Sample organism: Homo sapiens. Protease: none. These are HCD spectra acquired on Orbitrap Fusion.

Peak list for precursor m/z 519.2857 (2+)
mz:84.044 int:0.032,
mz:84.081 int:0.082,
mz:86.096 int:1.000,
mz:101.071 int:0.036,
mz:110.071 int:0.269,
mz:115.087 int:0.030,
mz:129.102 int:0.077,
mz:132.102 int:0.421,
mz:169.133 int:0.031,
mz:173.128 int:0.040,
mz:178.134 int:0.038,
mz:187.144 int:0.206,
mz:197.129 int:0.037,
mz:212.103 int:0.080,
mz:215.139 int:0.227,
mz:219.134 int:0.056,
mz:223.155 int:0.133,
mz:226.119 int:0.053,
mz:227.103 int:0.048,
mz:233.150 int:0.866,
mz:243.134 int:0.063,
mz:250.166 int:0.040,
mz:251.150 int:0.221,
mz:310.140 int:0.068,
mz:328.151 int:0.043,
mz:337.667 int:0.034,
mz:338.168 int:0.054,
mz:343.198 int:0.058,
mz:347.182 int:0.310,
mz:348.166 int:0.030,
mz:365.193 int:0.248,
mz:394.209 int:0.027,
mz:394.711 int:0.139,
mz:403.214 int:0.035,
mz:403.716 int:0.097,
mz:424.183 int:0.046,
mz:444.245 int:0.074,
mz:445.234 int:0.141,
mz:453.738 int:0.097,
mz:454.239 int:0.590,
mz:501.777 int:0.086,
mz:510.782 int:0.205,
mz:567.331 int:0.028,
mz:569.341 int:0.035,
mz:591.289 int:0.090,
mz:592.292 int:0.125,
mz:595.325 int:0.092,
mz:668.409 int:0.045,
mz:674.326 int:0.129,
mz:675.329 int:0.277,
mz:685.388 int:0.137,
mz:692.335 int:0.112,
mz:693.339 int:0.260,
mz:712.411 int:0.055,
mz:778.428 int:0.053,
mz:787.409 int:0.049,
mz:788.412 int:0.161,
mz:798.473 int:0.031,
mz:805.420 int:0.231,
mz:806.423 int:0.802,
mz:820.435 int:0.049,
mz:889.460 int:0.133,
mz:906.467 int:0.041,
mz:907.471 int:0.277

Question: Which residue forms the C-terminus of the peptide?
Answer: It is leucine or isoleucine (L/I).

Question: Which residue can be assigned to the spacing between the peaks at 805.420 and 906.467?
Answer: The gap equals 101.047 and corresponds to threonine (T), which has a residue mass of 101.048.

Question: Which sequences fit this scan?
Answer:
1. HLNPETITI | 99%

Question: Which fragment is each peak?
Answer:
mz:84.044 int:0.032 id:immonium E-H2O,
mz:84.081 int:0.082 id:unassigned,
mz:86.096 int:1.000 id:immonium L/I,
mz:101.071 int:0.036 id:unassigned,
mz:110.071 int:0.269 id:immonium H,
mz:115.087 int:0.030 id:unassigned,
mz:129.102 int:0.077 id:unassigned,
mz:132.102 int:0.421 id:y1,
mz:169.133 int:0.031 id:unassigned,
mz:173.128 int:0.040 id:unassigned,
mz:178.134 int:0.038 id:unassigned,
mz:187.144 int:0.206 id:unassigned,
mz:197.129 int:0.037 id:unassigned,
mz:212.103 int:0.080 id:int. NP,
mz:215.139 int:0.227 id:y2-H2O,
mz:219.134 int:0.056 id:unassigned,
mz:223.155 int:0.133 id:a2,
mz:226.119 int:0.053 id:unassigned,
mz:227.103 int:0.048 id:int. PE,
mz:233.150 int:0.866 id:y2,
mz:243.134 int:0.063 id:unassigned,
mz:250.166 int:0.040 id:unassigned,
mz:251.150 int:0.221 id:b2,
mz:310.140 int:0.068 id:int. PET-H2O,
mz:328.151 int:0.043 id:int. PET,
mz:337.667 int:0.034 id:b6-H2O(2+),
mz:338.168 int:0.054 id:unassigned,
mz:343.198 int:0.058 id:unassigned,
mz:347.182 int:0.310 id:b3-H2O,
mz:348.166 int:0.030 id:b3-NH3,
mz:365.193 int:0.248 id:b3,
mz:394.209 int:0.027 id:b7-H2O(2+),
mz:394.711 int:0.139 id:unassigned,
mz:403.214 int:0.035 id:b7(2+),
mz:403.716 int:0.097 id:unassigned,
mz:424.183 int:0.046 id:unassigned,
mz:444.245 int:0.074 id:unassigned,
mz:445.234 int:0.141 id:unassigned,
mz:453.738 int:0.097 id:b8(2+),
mz:454.239 int:0.590 id:unassigned,
mz:501.777 int:0.086 id:unassigned,
mz:510.782 int:0.205 id:unassigned,
mz:567.331 int:0.028 id:unassigned,
mz:569.341 int:0.035 id:unassigned,
mz:591.289 int:0.090 id:b5,
mz:592.292 int:0.125 id:unassigned,
mz:595.325 int:0.092 id:unassigned,
mz:668.409 int:0.045 id:unassigned,
mz:674.326 int:0.129 id:b6-H2O,
mz:675.329 int:0.277 id:unassigned,
mz:685.388 int:0.137 id:unassigned,
mz:692.335 int:0.112 id:b6,
mz:693.339 int:0.260 id:unassigned,
mz:712.411 int:0.055 id:unassigned,
mz:778.428 int:0.053 id:unassigned,
mz:787.409 int:0.049 id:unassigned,
mz:788.412 int:0.161 id:unassigned,
mz:798.473 int:0.031 id:unassigned,
mz:805.420 int:0.231 id:b7,
mz:806.423 int:0.802 id:unassigned,
mz:820.435 int:0.049 id:unassigned,
mz:889.460 int:0.133 id:unassigned,
mz:906.467 int:0.041 id:b8,
mz:907.471 int:0.277 id:unassigned